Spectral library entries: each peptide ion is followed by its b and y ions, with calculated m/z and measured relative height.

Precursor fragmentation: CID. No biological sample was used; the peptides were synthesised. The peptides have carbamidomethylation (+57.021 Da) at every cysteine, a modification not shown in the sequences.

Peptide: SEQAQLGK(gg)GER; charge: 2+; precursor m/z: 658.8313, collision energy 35
217.0819=8(b2)  304.1616=6(y2)  345.1405=23(b3)  361.1830=67(y3)  416.1776=31(b4)  451.2462=3(y7^2+)  478.7434=3(b8^2+)  486.7647=12(y8^2+)  544.2361=26(b5)  550.7940=40(y9^2+)
571.7755=1(b10^2+)  603.3209=33(y4)  615.3153=5(y10^2+)  714.3417=10(b7)  773.4265=100(y6)  901.4850=64(y7)  956.4796=37(b8)  972.5221=51(y8)  1013.5010=5(b9)  1100.5807=8(y9)
1142.5437=16(b10)

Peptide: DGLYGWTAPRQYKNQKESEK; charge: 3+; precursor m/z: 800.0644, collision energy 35
286.1397=5(b3)  363.1874=2(y3)  449.2031=2(b4)  492.2300=2(y4)  506.2245=2(b5)  577.2960=2(y9^2+)  620.3250=1(y5)  692.3038=3(b6)  704.8359=33(b12^2+)  719.3759=2(y11^2+)
748.3835=1(y6)  767.9023=33(y12^2+)  768.8834=4(b13^2+)  853.9446=42(y14^2+)  862.4265=5(y7)  864.3887=2(b8)  946.9843=28(y15^2+)  953.9816=2(b16^2+)  961.4414=1(b9)  975.4951=100(y16^2+)
990.5214=2(y8)  1018.5029=3(b17^2+)  1057.0267=70(y17^2+)  1062.0189=1(b18^2+)  1113.5687=2(y18^2+)  1117.5425=2(b10)  1126.5402=9(b19^2+)

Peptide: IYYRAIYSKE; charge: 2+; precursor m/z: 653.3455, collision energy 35
276.1554=9(y2)  277.1547=6(b2)  320.1711=2(y5^2+)  355.6896=1(y6^2+)  363.1874=15(y3)  390.7238=2(b6^2+)  472.2554=1(b7^2+)  515.2719=9(y8^2+)  515.7715=4(b8^2+)  526.2507=27(y4)
579.8190=11(b9^2+)  596.3191=17(b4)  639.3348=7(y5)  667.3562=10(b5)  710.3719=4(y6)  780.4403=86(b6)  866.4730=5(y7)  943.5036=100(b7)  1029.5364=22(y8)  1030.5356=86(b8)
1158.6306=10(b9)  1192.5997=4(y9)

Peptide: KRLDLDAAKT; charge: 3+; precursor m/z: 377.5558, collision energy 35
120.0655=31(y1)  195.6210=6(y4^2+)  199.6473=19(b3^2+)  253.1345=12(y5^2+)  257.1608=50(b4^2+)  309.6765=19(y6^2+)  313.7029=31(b5^2+)  319.1976=31(y3)  390.2347=62(y4)  398.2874=38(b3)
406.7349=12(b7^2+)  442.2534=38(b8^2+)  501.7826=19(y9^2+)  505.2617=56(y5)  506.3009=100(b9^2+)  513.3143=19(b4)  618.3457=25(y6)  883.4996=25(b8)